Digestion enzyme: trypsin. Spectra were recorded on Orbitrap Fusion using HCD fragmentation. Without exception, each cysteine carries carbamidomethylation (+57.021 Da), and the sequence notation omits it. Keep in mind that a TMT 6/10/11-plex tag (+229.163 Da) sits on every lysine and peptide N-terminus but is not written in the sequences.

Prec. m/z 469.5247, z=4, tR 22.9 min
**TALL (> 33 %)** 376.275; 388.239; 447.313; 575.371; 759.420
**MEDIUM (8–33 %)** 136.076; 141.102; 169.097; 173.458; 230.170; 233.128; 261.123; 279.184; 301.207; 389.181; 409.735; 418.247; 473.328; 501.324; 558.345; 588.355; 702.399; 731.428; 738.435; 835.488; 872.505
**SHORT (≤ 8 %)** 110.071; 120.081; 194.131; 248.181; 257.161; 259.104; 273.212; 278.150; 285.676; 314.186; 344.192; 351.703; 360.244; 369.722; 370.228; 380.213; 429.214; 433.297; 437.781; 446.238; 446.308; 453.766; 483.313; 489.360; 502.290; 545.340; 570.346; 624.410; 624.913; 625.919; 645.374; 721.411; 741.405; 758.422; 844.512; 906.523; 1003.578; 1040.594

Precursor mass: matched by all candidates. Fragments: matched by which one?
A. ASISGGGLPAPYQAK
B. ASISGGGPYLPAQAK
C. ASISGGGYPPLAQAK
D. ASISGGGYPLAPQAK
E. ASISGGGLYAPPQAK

A, that is, ASISGGGLPAPYQAK.

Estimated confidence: secure, 99%
Matched peaks:
759.420 → b7
447.313 → y2
376.275 → y1
575.371 → y3
388.239 → b2
418.247 → y5^2
501.324 → b3
233.128 → internal PY-CO
835.488 → y5
738.435 → y4
872.505 → b8
558.345 → y3-NH3
230.170 → whole tag
261.123 → internal PY
136.076 → immonium Y
169.097 → internal PA
473.328 → a3
588.355 → b4
389.181 → internal PYQ
702.399 → b6
141.102 → internal PA-CO
301.207 → b1
731.428 → a7
409.735 → y5-NH3^2
502.290 → y7^2
645.374 → b5
844.512 → a8
570.346 → b4-H2O
453.766 → y6^2
741.405 → b7-H2O
1040.594 → b10
429.214 → internal PAPY
360.244 → a2
1003.578 → y7
483.313 → b3-H2O
370.228 → b2-H2O
906.523 → y6
721.411 → y4-NH3
369.722 → y4^2
273.212 → a1
259.104 → internal SGGG